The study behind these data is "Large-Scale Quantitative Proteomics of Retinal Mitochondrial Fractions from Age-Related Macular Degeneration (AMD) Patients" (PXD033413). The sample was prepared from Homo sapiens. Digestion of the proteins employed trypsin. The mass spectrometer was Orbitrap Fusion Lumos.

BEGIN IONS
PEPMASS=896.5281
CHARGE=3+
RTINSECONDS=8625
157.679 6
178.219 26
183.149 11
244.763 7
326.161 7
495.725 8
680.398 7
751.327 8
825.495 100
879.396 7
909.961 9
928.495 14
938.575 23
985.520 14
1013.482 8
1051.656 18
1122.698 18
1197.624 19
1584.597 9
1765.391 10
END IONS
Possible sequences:
  RVLNVNTMGPIGVTLALLPLLQQAR | highly likely
Theoretical neutral mass: 2686.5680 Da
Precursor mass error: -2.1 ppm
Cleavages seen: 6 of 24
Precursor neutral mass: 2686.562 Da
Cleavage: one end was not made by the enzyme
Ions assigned:
mz,ion
825.495,y7
938.575,y8 +L
1051.656,y9 +L
1122.698,y10 +A
928.495,b8
985.520,b9 +G